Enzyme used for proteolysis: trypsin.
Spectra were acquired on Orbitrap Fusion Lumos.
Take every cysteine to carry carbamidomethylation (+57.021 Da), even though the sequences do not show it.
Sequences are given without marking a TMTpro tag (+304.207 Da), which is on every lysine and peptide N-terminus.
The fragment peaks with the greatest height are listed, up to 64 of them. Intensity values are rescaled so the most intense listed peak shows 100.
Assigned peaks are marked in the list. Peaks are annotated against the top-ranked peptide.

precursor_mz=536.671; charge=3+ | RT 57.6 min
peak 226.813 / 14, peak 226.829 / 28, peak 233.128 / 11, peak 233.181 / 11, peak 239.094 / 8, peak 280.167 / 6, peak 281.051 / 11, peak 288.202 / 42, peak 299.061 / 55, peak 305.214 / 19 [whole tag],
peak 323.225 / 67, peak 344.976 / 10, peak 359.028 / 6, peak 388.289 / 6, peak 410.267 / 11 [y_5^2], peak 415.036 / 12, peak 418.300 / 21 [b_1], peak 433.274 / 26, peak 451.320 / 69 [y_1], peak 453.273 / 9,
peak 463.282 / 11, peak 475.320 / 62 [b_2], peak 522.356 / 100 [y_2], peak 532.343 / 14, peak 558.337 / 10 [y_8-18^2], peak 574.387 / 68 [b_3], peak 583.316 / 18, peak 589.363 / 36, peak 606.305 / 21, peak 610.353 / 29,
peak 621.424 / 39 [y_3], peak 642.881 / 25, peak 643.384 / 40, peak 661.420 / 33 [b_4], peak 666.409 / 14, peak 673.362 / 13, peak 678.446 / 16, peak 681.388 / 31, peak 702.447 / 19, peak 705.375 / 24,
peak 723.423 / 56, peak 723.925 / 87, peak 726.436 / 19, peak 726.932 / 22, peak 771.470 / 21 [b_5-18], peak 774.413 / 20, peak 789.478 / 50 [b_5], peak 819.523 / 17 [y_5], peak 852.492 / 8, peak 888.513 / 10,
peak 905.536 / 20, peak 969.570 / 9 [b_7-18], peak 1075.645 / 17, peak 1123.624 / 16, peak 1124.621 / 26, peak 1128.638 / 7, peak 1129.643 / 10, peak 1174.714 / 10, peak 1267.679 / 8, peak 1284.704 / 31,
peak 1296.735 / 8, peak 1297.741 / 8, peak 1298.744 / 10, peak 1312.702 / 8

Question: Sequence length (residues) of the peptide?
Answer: It contains 10 residues.

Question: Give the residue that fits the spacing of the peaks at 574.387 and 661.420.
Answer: Here the gap is 87.033, a match for serine (S) with its residue mass of 87.032.

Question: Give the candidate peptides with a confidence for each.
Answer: LGVSQPTVAK, probability 0.99